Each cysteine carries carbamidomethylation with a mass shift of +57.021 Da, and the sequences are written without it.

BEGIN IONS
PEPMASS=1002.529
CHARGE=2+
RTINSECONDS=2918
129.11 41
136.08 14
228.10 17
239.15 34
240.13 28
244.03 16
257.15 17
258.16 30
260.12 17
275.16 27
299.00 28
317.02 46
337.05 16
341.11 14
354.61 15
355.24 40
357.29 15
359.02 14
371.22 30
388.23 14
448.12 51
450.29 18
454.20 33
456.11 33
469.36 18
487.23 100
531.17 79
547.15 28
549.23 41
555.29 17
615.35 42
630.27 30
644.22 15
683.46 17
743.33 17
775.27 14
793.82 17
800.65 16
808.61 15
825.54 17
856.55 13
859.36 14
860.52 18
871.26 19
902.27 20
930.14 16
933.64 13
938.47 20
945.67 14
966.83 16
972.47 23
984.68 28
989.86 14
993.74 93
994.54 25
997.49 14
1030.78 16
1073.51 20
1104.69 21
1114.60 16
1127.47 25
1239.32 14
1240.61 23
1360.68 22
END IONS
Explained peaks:
y2 275.16
y4 487.23
y5 615.35
y7 859.36
y8 972.47
y9 1073.51
y10^2+ 630.27
y11 1360.68
y15^2+ 938.47
b2 257.15
b3 371.22
b5 644.22
y1-H2O 129.11
y2-NH3 258.16
b2-H2O 239.15
b9-H2O 1127.47
b10-H2O 1240.61
prec-H2O^2+ 993.74
Rank 1: QKNLCTWTILMKPDQK, probability 99%
Calculated mass: 2003.0332 Da; Backbone bonds with an ion: 11 of 15; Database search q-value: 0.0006; Neutral mass: 2003.043 Da; Residues the ladder does not order: L4-C5, L10-M11, P13-D14, Q15-K16

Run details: Sample from Sus scrofa domesticus. Extracellular vesicles isolated by differential ultracentrifugation and 0.22 µm filtration; lysed in 8 M urea, trypsin digested; nano-LC C18 75 min gradient on UltiMate 3000 coupled to Orbitrap Fusion Lumos, positive mode, data-dependent acquisition. The sample: strain: Duroc; material: seminal plasma extracellular vesicles; method: nano-LC C18, Orbitrap Fusion Lumos, positive mode, data-dependent acquisition. The digest was prepared with trypsin. The experiment used HCD for fragmentation. Fragment masses are of low resolution, good to about 0.5 m/z.